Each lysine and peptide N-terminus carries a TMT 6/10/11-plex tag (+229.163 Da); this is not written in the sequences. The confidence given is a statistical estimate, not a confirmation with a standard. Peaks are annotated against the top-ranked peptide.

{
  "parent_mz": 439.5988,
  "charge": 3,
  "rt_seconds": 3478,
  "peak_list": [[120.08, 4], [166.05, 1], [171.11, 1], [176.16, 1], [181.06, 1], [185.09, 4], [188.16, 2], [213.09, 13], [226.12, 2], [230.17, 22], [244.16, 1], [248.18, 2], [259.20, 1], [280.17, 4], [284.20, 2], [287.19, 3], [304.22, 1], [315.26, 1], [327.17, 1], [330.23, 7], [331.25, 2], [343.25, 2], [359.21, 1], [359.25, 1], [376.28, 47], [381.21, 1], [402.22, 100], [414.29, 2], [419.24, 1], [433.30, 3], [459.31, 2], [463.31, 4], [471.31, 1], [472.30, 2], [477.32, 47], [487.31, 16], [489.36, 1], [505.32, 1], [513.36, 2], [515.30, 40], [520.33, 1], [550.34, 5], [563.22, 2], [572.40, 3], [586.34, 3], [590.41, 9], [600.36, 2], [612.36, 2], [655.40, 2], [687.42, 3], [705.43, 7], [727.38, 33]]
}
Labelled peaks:
402.22 → b2
477.32 → y2
376.28 → y1
515.30 → b3
727.38 → b5
230.17 → intact tag
487.31 → a3
213.09 → internal-PD
590.41 → y3
705.43 → y4
185.09 → internal-PD-28
287.19 → b1
687.42 → y4-18
572.40 → y3-18
459.31 → y2-18
612.36 → b4
359.25 → y1-17
259.20 → a1
Putative IDs:
1. GDIPDLTK (confidence 99%)
Molecular formula: C53[13C]8H103N11[15N]2O18
Calculated monoisotopic mass: 1315.7753 Da
Bonds covered: 7 of 7
Measured neutral mass: 1315.775 Da
Order taken from the database: none

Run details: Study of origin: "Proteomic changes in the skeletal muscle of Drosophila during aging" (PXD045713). Material from Drosophila melanogaster was analysed. Recorded for this sample: run type: fraction series; strain: w1118; material: thorax (skeletal muscle), male; mixed conditions: age 1 week and 8 weeks; fraction: 14. Digestion protease: trypsin. Setup: Orbitrap Fusion, HCD.